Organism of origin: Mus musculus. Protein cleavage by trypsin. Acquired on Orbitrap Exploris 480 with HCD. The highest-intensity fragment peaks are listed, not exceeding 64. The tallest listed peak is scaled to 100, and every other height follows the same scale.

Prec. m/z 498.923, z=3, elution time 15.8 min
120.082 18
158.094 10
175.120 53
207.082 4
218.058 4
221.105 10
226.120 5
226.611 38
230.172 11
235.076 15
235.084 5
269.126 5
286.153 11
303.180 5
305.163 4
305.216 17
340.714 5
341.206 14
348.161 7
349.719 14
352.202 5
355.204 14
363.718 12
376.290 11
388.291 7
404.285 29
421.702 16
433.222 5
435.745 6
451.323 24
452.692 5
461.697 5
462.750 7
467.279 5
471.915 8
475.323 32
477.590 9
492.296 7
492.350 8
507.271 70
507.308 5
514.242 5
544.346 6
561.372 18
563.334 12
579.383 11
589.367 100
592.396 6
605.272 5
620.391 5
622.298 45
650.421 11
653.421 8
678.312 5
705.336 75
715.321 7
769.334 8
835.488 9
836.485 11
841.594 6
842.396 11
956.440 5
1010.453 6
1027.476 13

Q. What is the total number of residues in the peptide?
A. 10 residues.

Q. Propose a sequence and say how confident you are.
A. (+304.21)-VANHM(+15.99)DGFQR
Posterior probability: 99%

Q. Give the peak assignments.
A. y1+ at 175.120; y2+ at 303.180; y4+ at 507.271; y5+ at 622.298; y6+ at 769.334; b1+ at 404.285; b2+ at 475.323; b3+ at 589.367; b4++ at 363.718; y1-NH3+ at 158.094; y2-NH3+ at 286.153; y3-NH3+ at 433.222; y5-NH3+ at 605.272; y6-CH4SO+ at 705.336; y7-CH4SO+ at 842.396; y8-CH4SO+ at 956.440; y9-CH4SO+ at 1027.476; b4-NH3++ at 355.204; a1+ at 376.290; a3+ at 561.372; precursor-CH4SO+++ at 477.590; immonium F at 120.082; cleaved tag at 305.216

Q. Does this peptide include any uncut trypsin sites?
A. Zero.

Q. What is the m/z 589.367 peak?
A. Ion b3+ is the peak at m/z 589.367: the first 3 residues (VAN), charge 1+.

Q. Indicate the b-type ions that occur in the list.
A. b1, b2, b3 and b4.

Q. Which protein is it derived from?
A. Phosphatidylinositol-3-phosphatase SAC1 (Sacm1l, Q9EP69), residues 281 to 290.